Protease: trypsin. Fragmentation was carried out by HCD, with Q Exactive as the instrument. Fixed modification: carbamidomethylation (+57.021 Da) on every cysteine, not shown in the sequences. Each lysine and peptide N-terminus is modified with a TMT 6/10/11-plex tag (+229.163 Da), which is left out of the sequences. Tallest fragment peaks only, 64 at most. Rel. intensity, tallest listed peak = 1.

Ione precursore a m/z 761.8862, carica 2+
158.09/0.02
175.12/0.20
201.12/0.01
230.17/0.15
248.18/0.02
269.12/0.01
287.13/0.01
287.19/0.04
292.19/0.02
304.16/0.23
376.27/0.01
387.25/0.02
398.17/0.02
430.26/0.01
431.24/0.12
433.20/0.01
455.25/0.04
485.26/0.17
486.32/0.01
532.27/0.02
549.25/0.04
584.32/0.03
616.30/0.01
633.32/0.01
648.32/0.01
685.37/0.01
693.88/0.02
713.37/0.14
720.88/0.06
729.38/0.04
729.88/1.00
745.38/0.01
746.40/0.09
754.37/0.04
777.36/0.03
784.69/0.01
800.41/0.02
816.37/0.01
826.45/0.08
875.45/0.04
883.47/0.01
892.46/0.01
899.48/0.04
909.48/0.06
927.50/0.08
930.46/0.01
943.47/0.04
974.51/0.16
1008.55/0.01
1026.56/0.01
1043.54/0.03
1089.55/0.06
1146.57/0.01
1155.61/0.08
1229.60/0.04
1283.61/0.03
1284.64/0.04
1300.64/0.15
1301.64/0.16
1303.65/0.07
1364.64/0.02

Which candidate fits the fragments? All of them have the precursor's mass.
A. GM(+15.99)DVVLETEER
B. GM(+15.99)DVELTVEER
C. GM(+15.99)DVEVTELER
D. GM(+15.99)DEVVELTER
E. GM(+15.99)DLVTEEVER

Choose B, GM(+15.99)DVELTVEER. Counting the matched b and y ions gives 9 for A, 13 for B, 10 for C, 8 for D and 7 for E.

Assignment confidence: firm
Fragment assignments:
y1-NH3	158.09
y1	175.12
whole tag	230.17
y2-NH3	287.13
b1	287.19
y2	304.16
y3	433.20
b3-CH4SO	485.26
y4	532.27
b3	549.25
b4-CH4SO	584.32
y5-NH3	616.30
y5	633.32
b4	648.32
b5-CH4SO	713.37
y6-NH3	729.38
p-CH4SO++	729.88
y6	746.40
b5	777.36
b6-CH4SO	826.45
y7	875.45
b7-CH4SO	927.50
y8	974.51
b8-CH4SO	1026.56
y9	1089.55
b9-CH4SO	1155.61
b10-CH4SO	1284.64